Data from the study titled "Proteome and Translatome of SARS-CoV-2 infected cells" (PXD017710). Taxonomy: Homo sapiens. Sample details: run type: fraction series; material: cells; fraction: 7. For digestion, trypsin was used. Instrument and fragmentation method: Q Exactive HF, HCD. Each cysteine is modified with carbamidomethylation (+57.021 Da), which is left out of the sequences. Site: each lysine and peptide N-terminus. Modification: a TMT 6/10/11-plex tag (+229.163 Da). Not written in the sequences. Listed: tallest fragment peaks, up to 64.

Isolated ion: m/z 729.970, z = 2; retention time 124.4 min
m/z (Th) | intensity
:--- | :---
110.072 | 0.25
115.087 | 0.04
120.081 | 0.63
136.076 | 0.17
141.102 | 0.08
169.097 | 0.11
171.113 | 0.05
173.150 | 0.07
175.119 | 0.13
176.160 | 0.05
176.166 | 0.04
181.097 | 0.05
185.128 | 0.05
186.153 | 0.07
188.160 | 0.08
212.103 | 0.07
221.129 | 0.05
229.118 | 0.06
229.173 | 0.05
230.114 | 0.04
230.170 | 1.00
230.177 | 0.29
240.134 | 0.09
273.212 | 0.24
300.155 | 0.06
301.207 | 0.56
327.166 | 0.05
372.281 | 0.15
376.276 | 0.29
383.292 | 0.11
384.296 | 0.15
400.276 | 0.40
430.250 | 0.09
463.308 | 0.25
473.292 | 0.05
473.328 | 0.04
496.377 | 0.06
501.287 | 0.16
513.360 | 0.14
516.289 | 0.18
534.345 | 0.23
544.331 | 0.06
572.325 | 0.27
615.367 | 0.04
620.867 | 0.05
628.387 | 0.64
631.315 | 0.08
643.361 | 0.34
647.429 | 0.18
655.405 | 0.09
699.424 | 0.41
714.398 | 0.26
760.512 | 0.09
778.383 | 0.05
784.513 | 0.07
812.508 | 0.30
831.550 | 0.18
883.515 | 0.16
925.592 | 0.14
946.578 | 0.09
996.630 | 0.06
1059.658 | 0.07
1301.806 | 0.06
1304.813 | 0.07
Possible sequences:
- AVLDALLASK [99%]
Elemental formula: C61[13C]8H121N13[15N]2O18; Calculated mass: 1457.9223 Da; Explained intensity: 54%; Backbone bonds with an ion: 9 of 9; Source protein: Microtubule-associated protein 1S (MAP1S, Q66K74); Location: 991-1000
Matched peaks: 185.128 -> internal-AL, 229.118 -> internal-LD, 230.170 -> intact tag, 273.212 -> a1, 300.155 -> internal-LDA, 301.207 -> b1, 372.281 -> a2, 376.276 -> y1, 400.276 -> b2, 463.308 -> y2, 513.360 -> b3, 534.345 -> y3, 628.387 -> b4, 647.429 -> y4, 699.424 -> b5, 760.512 -> y5, 784.513 -> a6, 812.508 -> b6, 831.550 -> y6, 925.592 -> b7, 946.578 -> y7, 996.630 -> b8, 1059.658 -> y8